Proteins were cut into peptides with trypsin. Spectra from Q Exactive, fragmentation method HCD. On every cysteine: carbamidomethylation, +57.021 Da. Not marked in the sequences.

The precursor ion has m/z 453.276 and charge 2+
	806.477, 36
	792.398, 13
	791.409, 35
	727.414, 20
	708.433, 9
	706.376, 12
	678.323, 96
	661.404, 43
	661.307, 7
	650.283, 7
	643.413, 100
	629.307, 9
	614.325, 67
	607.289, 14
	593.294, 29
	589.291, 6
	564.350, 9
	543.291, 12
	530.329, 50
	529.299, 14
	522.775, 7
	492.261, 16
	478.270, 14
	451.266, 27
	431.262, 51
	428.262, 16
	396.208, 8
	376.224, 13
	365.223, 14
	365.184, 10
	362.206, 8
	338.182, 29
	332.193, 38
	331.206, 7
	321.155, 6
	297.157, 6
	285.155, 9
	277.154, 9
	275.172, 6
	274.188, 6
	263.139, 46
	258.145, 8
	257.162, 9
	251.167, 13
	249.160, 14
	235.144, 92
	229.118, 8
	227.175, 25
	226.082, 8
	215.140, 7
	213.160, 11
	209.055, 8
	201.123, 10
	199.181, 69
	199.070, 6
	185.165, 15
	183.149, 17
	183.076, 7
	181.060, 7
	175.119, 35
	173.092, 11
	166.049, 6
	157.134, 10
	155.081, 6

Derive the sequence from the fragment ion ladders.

Given a precursor m/z of 453.276 and a charge of 2+, the neutral mass equals 904.537 Da.

Take water plus a proton (19.018) as the start and read the y series from the C-terminus:
y2 275.172: +256.154 = tentatively K + Q, order unknown
y3 332.193: +57.021 = G
y4 431.262: +99.069 = V
y5 530.329: +99.067 = V
y6 643.413: +113.084 = L/I
y7 806.477: +163.064 = Y
Intact peptide (MH+) less the final y ion: 99.07 = V

From the N-terminus, the b series, with one proton (1.007) as its origin:
b2 263.139: +262.132 = tentatively V + Y, order unknown
b3 376.224: +113.085 = L/I

What the steps support is VYLVVG(256.154 Da); they leave the rest open. L stands for leucine or isoleucine, which have the same mass.

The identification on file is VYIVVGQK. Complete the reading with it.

QK weighs 256.154, for the gap of 256.154.
Total: 904.538 Da calculated, 904.537 Da from the precursor.

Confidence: confident
Annotation: a2 at 235.14, y2-H2O at 257.16, y2-NH3 at 258.15, b2 at 263.14, y2 at 275.17, int(VGQ) at 285.16, y3 at 332.19, b3 at 376.22, y4 at 431.26, y5 at 530.33, y6 at 643.41, y7 at 806.48